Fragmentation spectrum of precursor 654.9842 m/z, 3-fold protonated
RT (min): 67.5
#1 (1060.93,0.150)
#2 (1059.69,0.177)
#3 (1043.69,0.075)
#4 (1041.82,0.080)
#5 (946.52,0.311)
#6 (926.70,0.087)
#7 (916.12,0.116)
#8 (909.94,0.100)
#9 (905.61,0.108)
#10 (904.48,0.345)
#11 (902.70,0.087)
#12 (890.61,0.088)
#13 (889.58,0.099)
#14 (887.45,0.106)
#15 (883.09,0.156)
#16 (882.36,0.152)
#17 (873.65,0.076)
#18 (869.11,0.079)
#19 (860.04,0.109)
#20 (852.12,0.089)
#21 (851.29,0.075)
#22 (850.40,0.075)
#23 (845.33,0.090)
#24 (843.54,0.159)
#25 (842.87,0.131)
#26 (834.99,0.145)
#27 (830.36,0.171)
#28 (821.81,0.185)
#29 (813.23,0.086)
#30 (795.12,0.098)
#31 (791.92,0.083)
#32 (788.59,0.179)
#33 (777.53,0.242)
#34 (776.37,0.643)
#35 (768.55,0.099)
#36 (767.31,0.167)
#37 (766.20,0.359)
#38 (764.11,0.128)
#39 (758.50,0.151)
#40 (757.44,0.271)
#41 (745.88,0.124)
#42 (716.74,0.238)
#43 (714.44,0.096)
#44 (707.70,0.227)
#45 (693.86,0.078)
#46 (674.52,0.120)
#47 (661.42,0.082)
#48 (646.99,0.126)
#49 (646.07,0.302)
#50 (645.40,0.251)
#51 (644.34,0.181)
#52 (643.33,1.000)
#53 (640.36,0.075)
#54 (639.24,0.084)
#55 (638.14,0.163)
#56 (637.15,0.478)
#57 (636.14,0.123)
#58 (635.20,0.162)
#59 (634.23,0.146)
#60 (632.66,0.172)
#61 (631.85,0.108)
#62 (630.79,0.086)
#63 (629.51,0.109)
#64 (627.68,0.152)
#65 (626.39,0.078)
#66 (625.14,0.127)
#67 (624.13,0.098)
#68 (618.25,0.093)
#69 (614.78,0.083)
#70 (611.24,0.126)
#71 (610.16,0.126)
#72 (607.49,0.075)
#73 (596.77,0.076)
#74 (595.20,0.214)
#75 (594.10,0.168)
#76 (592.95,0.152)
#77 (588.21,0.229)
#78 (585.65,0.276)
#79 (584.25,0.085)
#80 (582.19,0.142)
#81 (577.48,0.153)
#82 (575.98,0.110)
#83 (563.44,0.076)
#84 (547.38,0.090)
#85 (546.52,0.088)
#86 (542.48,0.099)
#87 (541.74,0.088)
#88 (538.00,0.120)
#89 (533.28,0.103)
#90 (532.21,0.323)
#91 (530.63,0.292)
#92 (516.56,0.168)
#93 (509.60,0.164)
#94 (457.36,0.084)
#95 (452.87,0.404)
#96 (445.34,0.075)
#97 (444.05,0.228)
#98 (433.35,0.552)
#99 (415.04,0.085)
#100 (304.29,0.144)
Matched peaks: 304.29 [y_2+ +ER] | 433.35 [y_3+ +E] | 532.21 [y_4+ +V] | 661.42 [y_5+ +E] | 776.37 [y_6+ +D] | 904.48 [y_7+ +Q] | 452.87 [y_7++] | 509.60 [y_8++ +L] | 538.00 [y_9++ +G] | 645.40 [y_11++ +NT] | 852.12 [y_15++] | 674.52 [b_6+] | 788.59 [b_7+ +N] | 889.58 [b_8+ +T] | 445.34 [b_8++] | 946.52 [b_9+ +G] | 1059.69 [b_10+ +L] | 530.63 [b_10++] | 766.20 [b_14++] | 533.28 [y_4+ iso1] | 777.53 [y_6+ iso1] | 905.61 [y_7+ iso1]
Putative peptide: LFGLDQNTGLQDEVEER - 99%
Error: -1.2 ppm
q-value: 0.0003
Observed mass: 1961.931 Da

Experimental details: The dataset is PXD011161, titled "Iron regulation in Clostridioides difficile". Organism: Clostridioides difficile 050-P50-2011. Sample details: material: cells (cytoplasmic proteome); genotype: wild type; treatment: high iron; dose: 15 µM iron; time: exponential growth phase; medium: Clostridium difficile minimal medium (CDMM). Digestion: trypsin. Precursors were fragmented using CID; instrument: LTQ Orbitrap Elite. Fragment masses are of low resolution, good to about 0.5 m/z.